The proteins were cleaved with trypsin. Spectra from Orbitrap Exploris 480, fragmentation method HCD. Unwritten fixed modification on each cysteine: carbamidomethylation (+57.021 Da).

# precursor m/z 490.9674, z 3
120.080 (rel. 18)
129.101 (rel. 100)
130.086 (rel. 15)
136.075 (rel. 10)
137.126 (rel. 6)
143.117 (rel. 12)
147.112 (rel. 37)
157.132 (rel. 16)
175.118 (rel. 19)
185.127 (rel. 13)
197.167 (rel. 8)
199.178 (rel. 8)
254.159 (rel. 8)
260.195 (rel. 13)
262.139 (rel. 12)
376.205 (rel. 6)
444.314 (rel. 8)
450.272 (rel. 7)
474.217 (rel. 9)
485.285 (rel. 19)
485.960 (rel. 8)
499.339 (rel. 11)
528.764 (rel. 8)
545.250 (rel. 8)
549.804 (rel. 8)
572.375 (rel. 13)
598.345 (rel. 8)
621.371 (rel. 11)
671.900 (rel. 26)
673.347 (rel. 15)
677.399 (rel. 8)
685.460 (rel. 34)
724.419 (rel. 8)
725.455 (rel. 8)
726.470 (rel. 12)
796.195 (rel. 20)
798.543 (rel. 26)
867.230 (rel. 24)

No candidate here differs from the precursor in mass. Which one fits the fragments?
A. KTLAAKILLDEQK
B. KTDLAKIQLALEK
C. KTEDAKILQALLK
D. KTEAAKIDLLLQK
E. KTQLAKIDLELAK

KTEDAKILQALLK (C). Matches (b and y ions) = 3 for A, 3 for B, 13 for C, 3 for D and 3 for E.

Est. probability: 99%
Explained peaks:
129.101	y1-H2O
147.112	y1
685.460	y6
798.543	y7
671.900	y12²⁺
485.285	precursor-NH3³⁺
157.132	internal AL-CO
130.086	y1-NH3
673.347	b6
572.375	y5
185.127	internal AL
260.195	y2
499.339	y9²⁺
621.371	y11²⁺
474.217	b4
545.250	b5
549.804	b10²⁺
444.314	y4